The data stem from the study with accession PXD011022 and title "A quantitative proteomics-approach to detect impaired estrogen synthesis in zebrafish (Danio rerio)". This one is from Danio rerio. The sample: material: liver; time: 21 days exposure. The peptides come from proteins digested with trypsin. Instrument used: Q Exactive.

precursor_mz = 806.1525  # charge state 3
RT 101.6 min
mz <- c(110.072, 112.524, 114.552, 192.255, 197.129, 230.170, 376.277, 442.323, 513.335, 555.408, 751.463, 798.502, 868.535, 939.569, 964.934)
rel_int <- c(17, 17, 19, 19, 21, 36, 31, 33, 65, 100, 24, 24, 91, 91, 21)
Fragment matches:
y1 376.277
y2 513.335
y5 798.502
b2 442.323
b3 555.408
b6 868.535
b7 939.569
PV internal 197.129
imm(H) 110.072
whole tag 230.170
Putative peptide: (+229.16)-IVLPTDAPVLEQITALHK(+229.16), 90%
Modified residues: a TMT 6/10/11-plex tag on the N-terminus and a TMT 6/10/11-plex tag on K18
Calculated mass: 2415.4507 Da
Error: -6.2 ppm
Residues the ladder does not order: I1-V2, P4-D6, P8-I13, T14-L16